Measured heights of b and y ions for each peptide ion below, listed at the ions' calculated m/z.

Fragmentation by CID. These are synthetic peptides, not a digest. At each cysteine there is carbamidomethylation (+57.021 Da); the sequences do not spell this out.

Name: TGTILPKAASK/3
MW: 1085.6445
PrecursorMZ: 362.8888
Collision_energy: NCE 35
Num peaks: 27
147.113 14 y1+
153.095 2 y3++
159.076 137 b2+
188.613 25 y4++
234.145 16 y2+
252.661 22 y5++
260.124 28 b3+
301.187 189 y6++
356.224 3 b7++
357.729 83 y7++
373.208 10 b4+
376.219 87 y4+
391.742 8 b8++
414.271 332 y8++
427.261 9 b9++
464.795 999 y9++
470.777 61 b10++
486.292 18 b5+
493.306 785 y10++
504.314 56 y5+
583.345 21 b6+
601.367 130 y6+
711.440 1 b7+
714.451 38 y7+
782.477 2 b8+
827.535 1 y8+
853.514 1 b9+

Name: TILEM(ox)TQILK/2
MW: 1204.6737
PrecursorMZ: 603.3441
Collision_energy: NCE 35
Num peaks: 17
215.139 170 b2+
260.197 91 y2+
328.223 85 b3+
373.281 98 y3+
375.215 2 y6++
439.736 19 y7++
457.266 51 b4+
496.278 999 y8++
501.340 75 y4+
552.820 33 y9++
705.349 30 b6+
749.423 159 y6+
833.407 56 b7+
878.465 370 y7+
946.491 103 b8+
991.549 929 y8+
1059.575 122 b9+

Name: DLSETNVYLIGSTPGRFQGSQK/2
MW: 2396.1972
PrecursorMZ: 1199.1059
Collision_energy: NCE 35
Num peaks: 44
362.203 3 y3+
419.225 23 y4+
445.193 6 b4+
546.241 13 b5+
547.283 15 y5+
625.318 23 y12++
660.284 17 b6+
681.860 7 y13++
694.352 42 y6+
738.402 10 y14++
759.352 80 b7+
819.934 32 y15++
850.453 15 y7+
852.434 3 b16++
869.468 45 y16++
907.474 28 y8+
922.415 64 b8+
926.489 53 y17++
977.013 172 y18++
1004.527 524 y9+
1018.508 87 b19++
1035.499 97 b9+
1041.534 46 y19++
1085.050 178 y20++
1105.575 152 y10+
1126.053 34 b21++
1141.592 506 y21++
1148.583 116 b10+
1192.607 6 y11+
1205.605 26 b11+
1249.628 999 y12+
1292.637 9 b12+
1362.712 354 y13+
1393.685 9 b13+
1475.797 262 y14+
1490.737 1 b14+
1547.759 1 b15+
1638.860 296 y15+
1703.860 35 b16+
1737.928 35 y16+
1850.928 25 b17+
1851.971 41 y17+
1953.019 8 y18+
1978.987 48 b18+

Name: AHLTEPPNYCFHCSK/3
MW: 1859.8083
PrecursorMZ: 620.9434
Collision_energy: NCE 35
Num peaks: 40
209.103 191 b2+
212.121 9 b4++
234.145 9 y2+
266.121 7 y4++
322.187 150 b3+
325.169 8 b6++
339.655 11 y5++
373.695 3 b7++
394.175 52 y3+
419.670 27 y6++
423.235 30 b4+
430.717 11 b8++
501.202 48 y7++
512.248 38 b9++
531.234 49 y4+
552.278 142 b5+
558.224 3 y8++
606.750 38 y9++
649.330 24 b6+
655.276 581 y10++
665.798 5 b11++
678.303 62 y5+
719.798 54 y11++
734.327 36 b12++
746.383 2 b7+
770.321 360 y12++
814.343 27 b13++
826.863 999 y13++
838.333 79 y6+
857.859 7 b14++
860.426 36 b8+
1001.397 42 y7+
1023.489 12 b9+
1115.440 14 y8+
1183.520 4 b10+
1212.492 19 y9+
1309.545 22 y10+
1330.589 3 b11+
1438.588 1 y11+
1467.647 1 b12+

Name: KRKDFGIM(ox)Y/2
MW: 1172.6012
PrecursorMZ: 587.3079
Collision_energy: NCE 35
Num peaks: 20
182.081 12 y1+
264.666 4 b4++
285.203 27 b2+
329.117 165 y2+
338.200 5 b5++
413.298 72 b3+
423.253 169 b7++
442.201 55 y3+
496.771 999 b8++
499.222 13 y4+
523.260 38 y8++
528.325 280 b4+
646.291 105 y5+
675.394 66 b5+
732.415 38 b6+
761.317 13 y6+
845.499 298 b7+
889.412 35 y7+
992.535 15 b8+
1045.514 15 y8+

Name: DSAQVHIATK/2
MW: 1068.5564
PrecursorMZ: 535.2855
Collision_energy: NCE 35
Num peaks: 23
203.066 56 b2+
248.160 177 y2+
274.103 41 b3+
285.174 16 y5++
319.198 292 y3+
334.708 9 y6++
376.190 22 b7++
398.737 94 y7++
402.162 142 b4+
432.282 233 y4+
434.256 576 y8++
462.233 82 b9++
477.772 999 y9++
501.230 202 b5+
569.341 679 y5+
638.289 216 b6+
668.409 550 y6+
751.373 273 b7+
796.468 331 y7+
822.410 226 b8+
867.505 82 y8+
923.458 187 b9+
954.537 3 y9+

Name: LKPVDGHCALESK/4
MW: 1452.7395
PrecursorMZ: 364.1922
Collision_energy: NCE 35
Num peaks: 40
147.113 36 y1+
170.123 10 b3++
182.097 4 y3++
219.657 36 b4++
234.145 282 y2+
238.639 17 y4++
242.186 64 b2+
249.810 40 b7+++
274.158 12 y5++
277.171 179 b5++
282.138 24 y7+++
301.145 20 y8+++
303.153 111 b8+++
305.682 10 b6++
326.832 127 b9+++
339.239 138 b3+
339.487 138 y9+++
354.173 117 y6++
364.527 6 b10+++
372.510 10 y10+++
374.211 52 b7++
404.861 309 y11+++
407.541 123 b11+++
436.552 49 b12+++
438.307 53 b4+
447.559 999 y12+++
451.213 313 y8++
454.226 54 b8++
476.271 146 y4+
489.745 521 b9++
508.727 861 y9++
546.287 245 b10++
547.309 74 y5+
553.334 8 b5+
558.261 32 y10++
606.788 28 y11++
610.356 8 b6+
610.808 28 b11++
654.324 6 b12++
707.339 20 y6+

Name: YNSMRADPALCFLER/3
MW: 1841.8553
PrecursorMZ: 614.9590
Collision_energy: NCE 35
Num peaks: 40
175.119 12 y1+
209.126 6 y3++
278.114 147 b2+
282.661 24 y4++
304.162 166 y2+
326.647 7 b5++
362.676 206 y5++
365.146 30 b3+
417.246 239 y3+
419.218 256 y6++
419.679 374 b7++
468.206 56 b8++
496.186 16 b4+
503.263 986 y8++
503.724 986 b9++
560.266 848 b10++
560.776 848 y9++
564.314 486 y4+
596.295 43 y10++
640.282 341 b11++
652.287 15 b5+
674.346 58 y11++
713.816 199 b12++
723.324 30 b6+
724.345 999 y5+
739.866 109 y12++
770.358 224 b13++
783.382 939 y13++
834.879 147 b14++
837.429 408 y6+
838.351 497 b7+
840.403 188 y14++
908.466 36 y7+
935.404 5 b8+
1005.519 201 y8+
1006.441 360 b9+
1119.525 114 b10+
1120.546 61 y9+
1191.583 1 y10+
1279.556 11 b11+